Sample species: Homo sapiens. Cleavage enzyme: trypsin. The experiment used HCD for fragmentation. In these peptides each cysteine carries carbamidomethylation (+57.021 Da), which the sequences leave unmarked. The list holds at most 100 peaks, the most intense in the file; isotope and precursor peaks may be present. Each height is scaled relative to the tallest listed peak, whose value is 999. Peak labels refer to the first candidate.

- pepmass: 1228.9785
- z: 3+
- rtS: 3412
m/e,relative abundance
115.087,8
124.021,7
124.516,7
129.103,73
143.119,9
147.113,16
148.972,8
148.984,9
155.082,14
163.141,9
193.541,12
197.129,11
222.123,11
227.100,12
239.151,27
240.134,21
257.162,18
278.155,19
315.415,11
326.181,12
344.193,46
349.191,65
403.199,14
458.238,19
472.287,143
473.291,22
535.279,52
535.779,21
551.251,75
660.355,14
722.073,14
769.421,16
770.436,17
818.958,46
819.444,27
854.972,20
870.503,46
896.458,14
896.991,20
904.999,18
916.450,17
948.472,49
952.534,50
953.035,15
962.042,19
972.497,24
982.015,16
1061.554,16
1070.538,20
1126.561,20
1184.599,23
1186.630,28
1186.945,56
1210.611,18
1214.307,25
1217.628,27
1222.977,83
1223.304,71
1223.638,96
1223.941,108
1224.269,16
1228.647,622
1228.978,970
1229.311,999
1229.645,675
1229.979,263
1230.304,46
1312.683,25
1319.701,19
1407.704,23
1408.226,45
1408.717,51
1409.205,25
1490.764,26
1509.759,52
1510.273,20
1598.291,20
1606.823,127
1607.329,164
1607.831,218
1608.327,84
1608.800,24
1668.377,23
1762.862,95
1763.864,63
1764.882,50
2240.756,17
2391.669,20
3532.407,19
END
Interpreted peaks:
147.11: y1
278.16: y2
349.19: y3
551.25: y5
948.47: y9
1061.55: y10
1490.76: y14
1762.86: y17
1407.70: y27^2
1606.82: y31^2
257.16: b2
344.19: b3
472.29: b4
870.50: b8
769.42: b14^2
818.96: b15^2
905.00: b17^2
1668.38: b32^2
129.10: y1-H2O
1598.29: y31-NH3^2
239.15: b2-H2O
240.13: b2-NH3
326.18: b3-H2O
952.53: b18-H2O^2
1222.98: precursor-NH3^3
1228.65: precursor^3
197.13: internal PV
473.29: b4 iso1
953.04: b18-H2O^2 iso1
1223.30: precursor-NH3^3 iso1
1223.64: precursor-NH3^3 iso2
1228.98: precursor^3 iso1
1229.31: precursor^3 iso2
1229.65: precursor^3 iso3
1607.33: y31^2 iso1
1607.83: y31^2 iso2
1608.33: y31^2 iso3
1763.86: y17 iso1
Ranking:
- KQSKPVTTPEEIAQVATISANGDKEIGNIISDAMK selected as M+1: 90%
Modifications: none
Formula: C157H267N43O56S
Monoisotopic mass: 3682.9088 Da
Intensity explained: 78%
Backbone bonds with an ion: 15 of 34
Protein's organism: Homo sapiens
Neutral mass: 3683.914 Da (M+1 peak)
Residues the ladder does not order: K1-Q2, P5-T8, P9-Q14, A16-T17, S19-N21, G22-E25, G27-I30, S31-D32